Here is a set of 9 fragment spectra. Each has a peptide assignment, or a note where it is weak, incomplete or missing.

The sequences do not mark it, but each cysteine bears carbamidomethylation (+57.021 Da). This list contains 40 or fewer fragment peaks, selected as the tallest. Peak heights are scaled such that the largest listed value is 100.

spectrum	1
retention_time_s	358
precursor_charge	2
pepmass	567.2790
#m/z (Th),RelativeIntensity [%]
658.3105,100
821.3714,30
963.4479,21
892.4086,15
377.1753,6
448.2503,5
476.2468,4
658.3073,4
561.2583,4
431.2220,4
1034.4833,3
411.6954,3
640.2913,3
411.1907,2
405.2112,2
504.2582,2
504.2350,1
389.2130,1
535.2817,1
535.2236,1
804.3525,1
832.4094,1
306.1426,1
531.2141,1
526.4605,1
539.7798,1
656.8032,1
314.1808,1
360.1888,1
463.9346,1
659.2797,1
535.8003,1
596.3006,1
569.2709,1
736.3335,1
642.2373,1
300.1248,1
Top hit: no reliable match

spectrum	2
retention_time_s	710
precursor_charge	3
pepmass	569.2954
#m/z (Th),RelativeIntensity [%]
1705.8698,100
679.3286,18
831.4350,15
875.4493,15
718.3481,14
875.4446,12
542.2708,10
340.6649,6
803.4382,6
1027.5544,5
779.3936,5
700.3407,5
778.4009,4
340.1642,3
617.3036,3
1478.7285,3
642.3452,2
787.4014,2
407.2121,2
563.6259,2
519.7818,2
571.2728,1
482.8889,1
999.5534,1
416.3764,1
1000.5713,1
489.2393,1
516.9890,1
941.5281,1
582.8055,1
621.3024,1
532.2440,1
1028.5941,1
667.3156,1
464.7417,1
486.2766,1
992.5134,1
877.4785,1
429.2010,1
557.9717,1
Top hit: ARP[Oxidation]EFTLPVHFYGR
Assignment confidence: fair
Peaks accounted for:
- y(5)^2, 340.1642
- b(7)-H2O^2, 407.2121
- b(8)^2, 464.7417
- y(4), 542.2708
- prec-NH3^3, 563.6259
- b(10)^2, 582.8055
- b(5), 617.3036
- y(5), 679.3286
- b(6)-H2O, 700.3407
- b(6), 718.3481
- y(6), 778.4009
- a(7), 803.4382
- b(7), 831.4350
- y(7), 875.4493
- a(9), 999.5534
- b(9), 1027.5544
- y(12), 1478.7285
- prec, 1705.8698

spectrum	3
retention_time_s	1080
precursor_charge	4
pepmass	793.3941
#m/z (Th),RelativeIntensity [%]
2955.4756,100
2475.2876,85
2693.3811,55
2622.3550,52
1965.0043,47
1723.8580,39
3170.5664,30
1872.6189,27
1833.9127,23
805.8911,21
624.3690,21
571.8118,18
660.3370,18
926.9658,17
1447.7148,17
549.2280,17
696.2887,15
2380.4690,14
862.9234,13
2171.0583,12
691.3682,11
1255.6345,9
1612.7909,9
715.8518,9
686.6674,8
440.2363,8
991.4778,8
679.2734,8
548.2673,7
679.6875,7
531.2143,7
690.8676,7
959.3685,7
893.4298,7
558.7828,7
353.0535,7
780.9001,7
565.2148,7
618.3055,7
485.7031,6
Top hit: TNFDAFPDKVAIQLN[Deamidated]DTHPSLAIPELM[Oxidation]R
Assignment confidence: fair
Could also be: TNFDAFPDKVAIQLN[Deamidated]DTHPSLAIP[Oxidation]ELMR (speculative)
Positional isomers that this scan does not fully resolve.
Peaks accounted for (top candidate):
- b(5)-H2O, 531.2143
- b(5), 549.2280
- y(10)^2, 571.8118
- internal PDKVAI, 624.3690
- b(12)^2, 660.3370
- b(6)-NH3, 679.2734
- y(12)^2, 690.8676
- y(12)^2 M+1, 691.3682
- b(6), 696.2887
- b(13)-NH3^2, 715.8518
- b(14)^2, 780.9001
- y(14)^2, 805.8911
- b(23)^2, 1255.6345
- b(13), 1447.7148
- y(15), 1723.8580
- y(16)-H2O, 1833.9127
- y(17), 1965.0043
- y(22), 2475.2876
- y(23), 2622.3550
- y(24), 2693.3811
- y(26), 2955.4756
- prec, 3170.5664

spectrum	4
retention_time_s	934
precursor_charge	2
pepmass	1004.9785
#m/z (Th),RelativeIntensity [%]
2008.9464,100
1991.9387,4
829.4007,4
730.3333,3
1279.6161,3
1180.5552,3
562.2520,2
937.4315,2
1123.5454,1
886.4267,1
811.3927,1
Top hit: no peptide assigned

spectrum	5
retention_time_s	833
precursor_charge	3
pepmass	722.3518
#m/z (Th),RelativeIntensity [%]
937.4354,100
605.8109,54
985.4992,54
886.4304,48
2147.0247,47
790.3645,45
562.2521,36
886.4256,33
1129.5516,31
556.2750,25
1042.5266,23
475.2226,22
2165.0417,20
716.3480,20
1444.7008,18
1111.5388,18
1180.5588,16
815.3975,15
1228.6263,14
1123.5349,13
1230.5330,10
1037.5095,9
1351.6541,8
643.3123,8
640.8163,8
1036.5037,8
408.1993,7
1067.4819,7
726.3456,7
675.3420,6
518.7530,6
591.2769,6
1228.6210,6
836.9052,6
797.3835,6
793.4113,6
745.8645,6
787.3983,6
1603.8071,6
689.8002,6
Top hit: unknown

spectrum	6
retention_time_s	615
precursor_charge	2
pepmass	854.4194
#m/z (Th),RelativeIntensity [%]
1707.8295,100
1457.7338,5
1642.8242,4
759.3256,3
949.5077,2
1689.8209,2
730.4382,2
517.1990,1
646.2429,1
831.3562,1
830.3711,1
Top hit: FSH[Oxidation]EEIAM[Oxidation]ATVTALR
Assignment confidence: speculative
Peaks accounted for:
- b(4), 517.1990
- b(5), 646.2429
- b(6), 759.3256
- y(9), 949.5077
- prec, 1707.8295

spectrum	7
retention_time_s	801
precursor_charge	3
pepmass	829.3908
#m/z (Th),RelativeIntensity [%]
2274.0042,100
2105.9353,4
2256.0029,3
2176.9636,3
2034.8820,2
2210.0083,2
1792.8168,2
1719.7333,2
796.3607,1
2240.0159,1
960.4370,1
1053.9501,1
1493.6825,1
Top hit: VIPAADLSEQISTAGTEASGTGNM[Oxidation]K, carrying a sodium ion in place of a proton (+21.982 Da) at an undetermined site
Assignment confidence: tentative
Peaks accounted for:
- y(19)^2, 960.4370
- y(17), 1719.7333
- y(20), 2034.8820
- y(21), 2105.9353
- y(22), 2176.9636
- y(23)-CH4SO, 2210.0083
- y(23)-H2O, 2256.0029
- y(23), 2274.0042

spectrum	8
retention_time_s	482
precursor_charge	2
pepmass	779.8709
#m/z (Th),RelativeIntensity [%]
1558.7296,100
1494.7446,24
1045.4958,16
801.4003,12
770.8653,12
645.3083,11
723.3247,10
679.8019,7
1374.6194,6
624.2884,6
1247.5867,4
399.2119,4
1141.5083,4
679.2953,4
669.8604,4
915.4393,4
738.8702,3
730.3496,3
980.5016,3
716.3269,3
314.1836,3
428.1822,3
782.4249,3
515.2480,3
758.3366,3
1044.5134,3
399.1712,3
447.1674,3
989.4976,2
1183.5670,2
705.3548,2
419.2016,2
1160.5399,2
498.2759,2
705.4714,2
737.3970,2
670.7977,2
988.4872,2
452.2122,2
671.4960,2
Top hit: LAQSN[Deamidated]GWGVM[Oxidation]VSHR
Assignment confidence: tentative
Could also be: LAQ[Deamidated]SNGWGVM[Oxidation]VSHR (speculative)
Positional isomers that this scan does not fully resolve.
Protein's organism: Homo sapiens
Peaks accounted for (top candidate):
- y(3), 399.2119
- y(4), 498.2759
- b(5), 515.2480
- y(5), 645.3083
- y(12)-NH3^2, 679.2953
- y(13)^2, 723.3247
- a(7), 730.3496
- b(7), 758.3366
- prec-H2O^2, 770.8653
- y(7), 801.4003
- y(9)-CH4SO, 980.5016
- y(9), 1044.5134
- y(10)-H2O, 1141.5083
- b(11), 1160.5399
- b(12)-CH4SO, 1183.5670
- b(12), 1247.5867
- y(12), 1374.6194

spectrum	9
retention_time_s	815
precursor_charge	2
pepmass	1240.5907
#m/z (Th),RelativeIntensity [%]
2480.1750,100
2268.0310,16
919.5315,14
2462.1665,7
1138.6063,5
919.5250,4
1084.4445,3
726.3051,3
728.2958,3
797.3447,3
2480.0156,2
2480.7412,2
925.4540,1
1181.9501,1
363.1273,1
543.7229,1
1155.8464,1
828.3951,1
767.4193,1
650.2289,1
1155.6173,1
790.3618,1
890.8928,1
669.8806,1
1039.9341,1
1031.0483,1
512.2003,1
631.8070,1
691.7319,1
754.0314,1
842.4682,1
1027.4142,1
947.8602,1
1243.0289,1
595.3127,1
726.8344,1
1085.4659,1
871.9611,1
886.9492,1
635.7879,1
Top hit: VIPAADLSEQISTAGTEASGTGNM[Dioxidation]K
Assignment confidence: speculative
Peaks accounted for:
- y(7), 726.3051
- b(8), 767.4193
- y(8), 797.3447
- y(11), 1084.4445
- y(23), 2268.0310
- prec, 2480.1750

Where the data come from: Derived from Homo sapiens. Digestion enzyme: trypsin. Fragmentation was carried out by CID, with timsTOF Pro as the instrument.